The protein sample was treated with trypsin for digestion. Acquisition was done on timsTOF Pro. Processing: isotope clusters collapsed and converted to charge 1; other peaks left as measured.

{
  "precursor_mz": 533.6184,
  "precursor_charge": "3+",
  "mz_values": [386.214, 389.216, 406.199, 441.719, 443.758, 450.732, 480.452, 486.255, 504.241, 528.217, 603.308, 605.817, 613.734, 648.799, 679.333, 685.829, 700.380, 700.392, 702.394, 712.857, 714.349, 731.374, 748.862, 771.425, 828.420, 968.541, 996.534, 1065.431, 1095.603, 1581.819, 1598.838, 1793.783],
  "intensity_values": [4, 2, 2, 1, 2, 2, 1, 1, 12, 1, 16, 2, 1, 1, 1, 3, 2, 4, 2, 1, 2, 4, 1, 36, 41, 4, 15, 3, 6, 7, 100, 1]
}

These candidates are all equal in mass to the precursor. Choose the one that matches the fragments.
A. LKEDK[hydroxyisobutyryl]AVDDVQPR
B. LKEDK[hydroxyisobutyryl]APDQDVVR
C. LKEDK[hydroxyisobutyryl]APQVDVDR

C fits best. Count of matched b and y ions: 7 for A, 8 for B and 14 for C.

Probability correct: 90%
Annotation:
386.214  b6^2
389.216  y3
406.199  y7-NH3^2
441.719  y8-NH3^2
486.255  b4
504.241  y4
603.308  y5
605.817  b10^2
679.333  y11^2
700.392  b5
712.857  b12^2
714.349  y6-NH3
731.374  y6
771.425  b6
828.420  y7
968.541  a8
996.534  b8
1095.603  b9
1598.838  precursor